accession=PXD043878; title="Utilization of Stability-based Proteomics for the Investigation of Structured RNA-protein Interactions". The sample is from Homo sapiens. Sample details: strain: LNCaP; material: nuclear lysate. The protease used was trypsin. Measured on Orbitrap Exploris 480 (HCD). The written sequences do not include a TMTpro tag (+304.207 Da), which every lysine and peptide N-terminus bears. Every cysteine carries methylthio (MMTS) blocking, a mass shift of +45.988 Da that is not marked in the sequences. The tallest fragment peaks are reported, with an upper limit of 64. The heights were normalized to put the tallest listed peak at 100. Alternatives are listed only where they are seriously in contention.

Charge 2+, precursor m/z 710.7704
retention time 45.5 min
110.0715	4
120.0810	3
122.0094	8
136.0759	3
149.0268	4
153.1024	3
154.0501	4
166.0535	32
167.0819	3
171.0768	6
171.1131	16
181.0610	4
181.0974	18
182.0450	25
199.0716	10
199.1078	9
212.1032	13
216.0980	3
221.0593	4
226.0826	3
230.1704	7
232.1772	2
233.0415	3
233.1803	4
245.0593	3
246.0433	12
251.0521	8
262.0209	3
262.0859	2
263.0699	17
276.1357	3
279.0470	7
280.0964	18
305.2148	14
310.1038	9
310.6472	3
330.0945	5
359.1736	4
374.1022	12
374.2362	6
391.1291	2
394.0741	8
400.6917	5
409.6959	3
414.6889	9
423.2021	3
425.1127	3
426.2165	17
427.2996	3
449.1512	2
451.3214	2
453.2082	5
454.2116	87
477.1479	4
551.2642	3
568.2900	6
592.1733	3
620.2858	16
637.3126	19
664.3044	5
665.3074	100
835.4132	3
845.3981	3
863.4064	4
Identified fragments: y1 at 166.0535; int PT-CO at 171.1131; int PT-H2O at 181.0974; int PT at 199.1078; int PN at 212.1032; y2-CH4SO at 216.0980; int TC-H2O at 233.0415; int TC at 251.0521; y2-H2O at 262.0859; y2-NH3 at 263.0699; int CE at 279.0470; y2 at 280.0964; tag ion at 305.2148; y3-H2O at 391.1291; a1 at 426.2165; b1 at 454.2116; int PTCE at 477.1479; b2 at 551.2642; a3 at 637.3126; b3 at 665.3074; a5 at 835.4132; b5-H2O at 845.3981; b5 at 863.4064
Candidate: CPNPTCENM(+15.99)
ID confidence: very high, 99%
PTMs: oxidation on M9 | Matched intensity: 63% | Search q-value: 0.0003 | Precursor neutral mass: 1419.526 Da | Specificity: one end was not made by the enzyme